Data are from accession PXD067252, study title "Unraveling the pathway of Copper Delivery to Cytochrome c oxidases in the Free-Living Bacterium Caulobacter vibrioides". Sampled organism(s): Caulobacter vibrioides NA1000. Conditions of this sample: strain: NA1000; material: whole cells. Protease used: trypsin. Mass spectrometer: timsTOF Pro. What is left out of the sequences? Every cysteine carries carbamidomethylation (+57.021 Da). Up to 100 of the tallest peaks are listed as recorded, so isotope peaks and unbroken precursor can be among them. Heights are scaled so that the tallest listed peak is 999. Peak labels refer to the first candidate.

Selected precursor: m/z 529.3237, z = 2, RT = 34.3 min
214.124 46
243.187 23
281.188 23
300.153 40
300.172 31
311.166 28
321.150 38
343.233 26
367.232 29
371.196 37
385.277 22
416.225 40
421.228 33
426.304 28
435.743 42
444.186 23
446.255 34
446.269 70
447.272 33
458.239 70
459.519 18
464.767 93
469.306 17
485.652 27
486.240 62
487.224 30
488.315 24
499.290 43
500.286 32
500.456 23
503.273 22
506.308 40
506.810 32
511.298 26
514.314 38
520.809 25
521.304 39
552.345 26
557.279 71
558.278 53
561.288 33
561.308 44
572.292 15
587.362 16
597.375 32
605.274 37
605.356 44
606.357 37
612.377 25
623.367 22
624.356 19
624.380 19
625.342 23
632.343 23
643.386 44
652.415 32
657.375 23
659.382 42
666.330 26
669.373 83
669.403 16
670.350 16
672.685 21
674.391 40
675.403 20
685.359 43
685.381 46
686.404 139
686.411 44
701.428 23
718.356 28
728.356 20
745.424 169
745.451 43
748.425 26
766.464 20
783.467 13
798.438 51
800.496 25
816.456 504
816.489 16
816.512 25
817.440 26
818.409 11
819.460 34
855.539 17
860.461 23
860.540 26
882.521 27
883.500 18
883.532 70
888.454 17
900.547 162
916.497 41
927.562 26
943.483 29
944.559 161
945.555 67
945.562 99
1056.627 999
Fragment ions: 446.27 y3+ +WIK | 561.31 y4+ +D | 674.39 y5+ +I | 745.42 y6+ +A | 816.46 y7+ +A | 944.56 y8+ +K | 612.38 b6+ | 798.44 b7+ +W | 367.23 b4-NH3+ | 520.81 p-NH3++ | 371.20 int(AAID) | 447.27 y3+ iso1 | 945.56 y8+ iso1 | 945.56 y8+ iso1
Hits:
  IKAAIDWIK (prob. 0.99)
Modifications: none; Theoretical neutral mass: 1056.6332 Da; From protein: Polyribonucleotide nucleotidyltransferase (pnp, B8GWZ0); Organism: Caulobacter vibrioides; Residues the ladder does not order: I8-K9